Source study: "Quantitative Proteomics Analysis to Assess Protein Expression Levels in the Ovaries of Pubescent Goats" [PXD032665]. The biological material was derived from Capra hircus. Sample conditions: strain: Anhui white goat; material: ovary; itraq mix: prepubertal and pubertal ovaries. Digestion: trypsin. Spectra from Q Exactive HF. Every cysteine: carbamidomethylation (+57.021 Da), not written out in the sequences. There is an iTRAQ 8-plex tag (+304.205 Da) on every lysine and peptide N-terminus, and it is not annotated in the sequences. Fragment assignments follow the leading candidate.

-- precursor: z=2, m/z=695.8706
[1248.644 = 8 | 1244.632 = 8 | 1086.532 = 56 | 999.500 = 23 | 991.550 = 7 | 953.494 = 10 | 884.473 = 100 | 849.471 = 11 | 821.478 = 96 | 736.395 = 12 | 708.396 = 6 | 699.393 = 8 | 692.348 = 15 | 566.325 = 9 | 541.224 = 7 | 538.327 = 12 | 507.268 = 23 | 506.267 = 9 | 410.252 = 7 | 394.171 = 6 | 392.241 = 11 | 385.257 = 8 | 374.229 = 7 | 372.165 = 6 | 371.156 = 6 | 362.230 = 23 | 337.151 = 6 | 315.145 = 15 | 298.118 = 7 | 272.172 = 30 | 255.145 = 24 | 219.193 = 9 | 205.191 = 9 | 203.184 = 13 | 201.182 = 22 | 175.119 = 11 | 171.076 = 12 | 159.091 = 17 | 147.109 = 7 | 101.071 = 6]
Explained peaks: 101.071 is imm Q, 159.091 is imm W, 175.119 is y1, 255.145 is y2-17, 272.172 is y2, 372.165 is internal GQW, 385.257 is y3, 392.241 is b1, 507.268 is b2, 692.348 is b4, 699.393 is y5, 884.473 is y7, 999.500 is y8
First choice: SN[+0.9840]GQWQIPR
Posterior probability: 0.99
Error: -3.0 ppm
Bonds covered: 6 of 8
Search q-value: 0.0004
Order not shown by the fragments: G3-Q4, W5-Q6